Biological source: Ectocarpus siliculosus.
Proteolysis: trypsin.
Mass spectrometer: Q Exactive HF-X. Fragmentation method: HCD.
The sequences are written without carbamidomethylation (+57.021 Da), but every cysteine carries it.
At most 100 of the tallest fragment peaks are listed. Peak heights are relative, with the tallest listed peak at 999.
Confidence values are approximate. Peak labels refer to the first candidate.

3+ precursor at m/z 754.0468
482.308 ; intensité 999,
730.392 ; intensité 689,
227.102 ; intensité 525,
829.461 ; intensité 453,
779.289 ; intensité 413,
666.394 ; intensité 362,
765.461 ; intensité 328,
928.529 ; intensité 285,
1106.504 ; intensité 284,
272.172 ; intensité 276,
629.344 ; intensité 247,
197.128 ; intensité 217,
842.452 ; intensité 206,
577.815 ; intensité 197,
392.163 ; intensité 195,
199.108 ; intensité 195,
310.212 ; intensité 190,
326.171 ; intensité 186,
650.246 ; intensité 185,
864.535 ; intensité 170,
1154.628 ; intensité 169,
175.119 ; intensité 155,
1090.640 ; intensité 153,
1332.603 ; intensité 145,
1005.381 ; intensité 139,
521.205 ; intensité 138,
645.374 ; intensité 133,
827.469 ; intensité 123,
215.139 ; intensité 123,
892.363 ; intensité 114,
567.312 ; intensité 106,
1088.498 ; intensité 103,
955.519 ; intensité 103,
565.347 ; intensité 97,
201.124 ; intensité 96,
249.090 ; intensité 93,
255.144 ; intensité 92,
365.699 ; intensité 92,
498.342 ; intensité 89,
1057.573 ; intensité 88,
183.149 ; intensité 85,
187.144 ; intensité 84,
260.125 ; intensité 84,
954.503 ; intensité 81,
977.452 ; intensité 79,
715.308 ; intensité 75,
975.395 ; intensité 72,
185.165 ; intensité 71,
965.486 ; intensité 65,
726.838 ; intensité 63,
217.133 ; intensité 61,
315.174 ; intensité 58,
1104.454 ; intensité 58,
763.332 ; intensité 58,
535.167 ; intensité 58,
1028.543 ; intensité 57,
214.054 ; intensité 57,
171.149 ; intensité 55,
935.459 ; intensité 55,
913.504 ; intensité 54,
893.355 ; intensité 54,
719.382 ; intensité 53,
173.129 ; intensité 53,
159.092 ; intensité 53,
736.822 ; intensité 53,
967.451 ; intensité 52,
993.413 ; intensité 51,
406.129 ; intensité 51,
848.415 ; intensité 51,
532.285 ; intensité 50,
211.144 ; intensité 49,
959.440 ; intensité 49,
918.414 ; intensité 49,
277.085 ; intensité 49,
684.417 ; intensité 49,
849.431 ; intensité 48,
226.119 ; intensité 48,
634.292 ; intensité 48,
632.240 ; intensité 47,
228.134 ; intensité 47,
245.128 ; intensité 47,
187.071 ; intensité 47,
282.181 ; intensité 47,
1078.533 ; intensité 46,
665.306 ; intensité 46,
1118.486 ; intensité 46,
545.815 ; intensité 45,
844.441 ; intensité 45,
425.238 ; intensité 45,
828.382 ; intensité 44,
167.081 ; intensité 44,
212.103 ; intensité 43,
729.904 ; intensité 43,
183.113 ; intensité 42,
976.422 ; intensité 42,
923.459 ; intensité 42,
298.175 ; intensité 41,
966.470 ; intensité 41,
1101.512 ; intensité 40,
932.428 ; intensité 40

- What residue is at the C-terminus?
  Arginine, i.e. R.

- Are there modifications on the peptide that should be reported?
  Yes, as follows: oxidation on M6 and oxidation on M15.

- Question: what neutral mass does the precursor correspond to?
  2259.119 Da, obtained as 3 × (m/z − 1.00728).

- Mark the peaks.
  173.129 -> int. VT-CO, 175.119 -> y1, 183.113 -> int. VT-H2O, 183.149 -> int. LP-CO, 187.144 -> a2, 197.128 -> b2-H2O, 199.108 -> int. EP-CO, 201.124 -> int. VT, 211.144 -> int. LP, 215.139 -> b2, 217.133 -> int. PF-CO, 227.102 -> int. EP, 245.128 -> int. PF, 249.090 -> int. TM[+15.9949], 255.144 -> y2-NH3, 272.172 -> y2, 277.085 -> int. M[+15.9949]E, 310.212 -> b3-H2O, 315.174 -> y5^2+, 326.171 -> int. PEV, 365.699 -> y6^2+, 392.163 -> int. PFM[+15.9949], 406.129 -> int. M[+15.9949]EE, 425.238 -> int. PEVV, 482.308 -> y4, 521.205 -> int. PFM[+15.9949]E, 535.167 -> int. M[+15.9949]EEE, 545.815 -> y10-CH4SO^2+, 565.347 -> y5-CH4SO, 577.815 -> y10^2+, 629.344 -> y5, 650.246 -> int. PFM[+15.9949]EE, 666.394 -> y6-CH4SO, 719.382 -> b6, 730.392 -> y6, 765.461 -> y7-CH4SO, 779.289 -> int. PFM[+15.9949]EEE, 829.461 -> y7, 848.415 -> b7, 864.535 -> y8-CH4SO, 928.529 -> y8, 977.452 -> b8, 1057.573 -> y9, 1088.498 -> b9-H2O, 1106.504 -> b9, 1154.628 -> y10, 1332.603 -> b11

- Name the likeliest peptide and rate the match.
  ITLPFM[+15.9949]EEEPEVVTM[+15.9949]PIPR
Assignment confidence: 99%

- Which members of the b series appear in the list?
  b2, b6, b7, b8, b9 and b11.

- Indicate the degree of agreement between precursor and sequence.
  With a calculated m/z of 754.0462, the error comes to +0.8 ppm.

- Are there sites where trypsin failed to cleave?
  None present.